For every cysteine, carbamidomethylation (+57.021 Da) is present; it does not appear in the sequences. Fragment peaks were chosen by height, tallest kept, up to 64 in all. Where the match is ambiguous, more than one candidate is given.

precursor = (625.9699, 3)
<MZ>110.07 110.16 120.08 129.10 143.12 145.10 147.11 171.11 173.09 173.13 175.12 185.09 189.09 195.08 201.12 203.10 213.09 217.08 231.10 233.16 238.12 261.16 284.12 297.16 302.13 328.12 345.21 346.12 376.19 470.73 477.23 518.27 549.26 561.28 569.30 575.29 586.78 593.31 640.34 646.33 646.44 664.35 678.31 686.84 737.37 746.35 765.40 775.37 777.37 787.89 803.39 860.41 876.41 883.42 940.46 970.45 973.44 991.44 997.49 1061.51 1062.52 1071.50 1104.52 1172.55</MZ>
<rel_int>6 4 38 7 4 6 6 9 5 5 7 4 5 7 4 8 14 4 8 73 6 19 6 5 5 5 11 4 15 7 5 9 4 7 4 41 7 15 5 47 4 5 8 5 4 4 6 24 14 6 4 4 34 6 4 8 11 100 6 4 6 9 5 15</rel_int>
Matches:
#1 (+42.01)-STATTTVTTSDQASHPTK | very strong, 99%
Elemental formula: C76H126N22O33
Error: +1.1 ppm
Explained intensity: 21%
Bonds covered: 12 of 17
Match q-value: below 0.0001
Precursor neutral mass: 1874.888 Da
Stretches of unproven order: S1-T2, T6-V7, D11-Q12, S14-H15, P16-T17
Identified fragments: 147.11: y1, 345.21: y3, 569.30: y5, 640.34: y6, 883.42: y8, 970.45: y9, 1071.50: y10, 1172.55: y11, 586.78: y11++, 686.84: y13++, 737.37: y14++, 787.89: y15++, 231.10: b2, 302.13: b3, 129.10: y1-H2O, 376.19: y7-NH3++, 213.09: b2-H2O, 284.12: b3-H2O, 203.10: a2, 110.07: imm H

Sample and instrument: Cleavage enzyme: trypsin. The spectra were recorded with HCD fragmentation.